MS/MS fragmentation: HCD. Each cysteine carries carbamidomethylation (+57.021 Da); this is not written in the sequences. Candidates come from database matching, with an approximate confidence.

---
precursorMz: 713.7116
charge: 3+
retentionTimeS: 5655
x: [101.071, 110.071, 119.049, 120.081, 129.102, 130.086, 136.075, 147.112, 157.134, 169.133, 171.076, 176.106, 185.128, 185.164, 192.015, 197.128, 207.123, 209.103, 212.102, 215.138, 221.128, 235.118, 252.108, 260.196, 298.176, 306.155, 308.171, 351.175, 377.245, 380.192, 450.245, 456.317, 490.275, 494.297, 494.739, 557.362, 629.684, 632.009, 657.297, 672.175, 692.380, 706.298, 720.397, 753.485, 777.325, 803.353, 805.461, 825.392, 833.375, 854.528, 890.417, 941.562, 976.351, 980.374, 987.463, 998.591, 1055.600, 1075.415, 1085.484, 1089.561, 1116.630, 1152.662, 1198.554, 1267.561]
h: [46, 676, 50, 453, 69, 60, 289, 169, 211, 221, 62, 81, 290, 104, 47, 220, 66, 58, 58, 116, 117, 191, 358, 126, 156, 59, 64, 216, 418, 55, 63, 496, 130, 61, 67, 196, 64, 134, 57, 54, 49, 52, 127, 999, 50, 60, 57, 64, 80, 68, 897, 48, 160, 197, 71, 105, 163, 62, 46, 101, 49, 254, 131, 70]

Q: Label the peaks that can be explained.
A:
- 147.112: y1
- 260.196: y2
- 456.317: y4
- 557.362: y5
- 753.485: y7
- 377.245: y7 2+
- 854.528: y8
- 941.562: y9
- 998.591: y10
- 1055.600: y11
- 1152.662: y12
- 185.128: b2
- 490.275: b5
- 890.417: b9
- 987.463: b10
- 1198.554: b13
- 129.102: y1-H2O
- 130.086: y1-NH3
- 157.134: a2
- 169.133: internal PV-CO
- 197.128: internal PV
- 207.123: internal PH-CO
- 212.102: internal PGG
- 235.118: internal PH
- 298.176: internal TPV
- 306.155: internal APH
- 494.297: internal PVTPV
- 110.071: H immonium

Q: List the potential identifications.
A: IAAPHPMDGPPGGSTPVTPVIK [almost certain, 99%]

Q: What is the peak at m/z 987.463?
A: At m/z 987.463 the ion is b10, which denotes the first 10 residues (IAAPHPMDGP), charge 1+.

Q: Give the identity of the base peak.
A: That's y7 at m/z 753.485, in other words the last 7 residues (PVTPVIK), charge 1+.

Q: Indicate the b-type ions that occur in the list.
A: b2, b5, b9, b10 and b13.

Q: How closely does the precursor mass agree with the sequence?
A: That is an error of -3.0 ppm, since the calculated m/z is 713.7137.